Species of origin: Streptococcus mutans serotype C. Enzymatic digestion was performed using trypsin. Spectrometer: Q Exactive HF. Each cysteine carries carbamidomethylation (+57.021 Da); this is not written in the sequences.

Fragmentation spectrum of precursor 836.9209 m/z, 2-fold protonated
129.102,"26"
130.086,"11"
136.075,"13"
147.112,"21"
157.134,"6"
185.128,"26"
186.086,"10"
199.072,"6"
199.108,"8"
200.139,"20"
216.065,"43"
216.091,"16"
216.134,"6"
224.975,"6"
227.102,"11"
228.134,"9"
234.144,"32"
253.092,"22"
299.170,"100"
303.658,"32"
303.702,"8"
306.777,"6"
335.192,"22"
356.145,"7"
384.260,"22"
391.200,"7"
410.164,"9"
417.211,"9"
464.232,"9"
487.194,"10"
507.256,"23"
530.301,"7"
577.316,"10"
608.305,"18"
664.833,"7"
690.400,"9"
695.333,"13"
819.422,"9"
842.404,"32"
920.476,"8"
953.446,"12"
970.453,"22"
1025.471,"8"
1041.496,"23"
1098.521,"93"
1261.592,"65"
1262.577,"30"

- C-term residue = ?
  Residue: lysine (K).

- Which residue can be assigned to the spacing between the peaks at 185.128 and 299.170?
  The gap equals 114.042 and corresponds to asparagine (N), which has a residue mass of 114.043.

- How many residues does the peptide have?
  The peptide is 15 residues long.

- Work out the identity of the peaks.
  * 147.112 = y1
* 234.144 = y2
* 507.256 = y4
* 608.305 = y5
* 695.333 = y6
* 842.404 = y7
* 970.453 = y8
* 1041.496 = y9
* 1098.521 = y10
* 1261.592 = y11
* 185.128 = b2
* 299.170 = b3
* 129.102 = y1-18
* 130.086 = y1-17
* 216.134 = y2-18
* 953.446 = y8-17
* 157.134 = a2
* 186.086 = int AN
* 200.139 = int NL-28
* 228.134 = int NL
* 136.075 = immonium Y

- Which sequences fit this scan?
  1. LANLYGAQFSTCISK [99%]

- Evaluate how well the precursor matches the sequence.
  The calculated value is m/z 836.9218, and the resulting error is -1.1 ppm.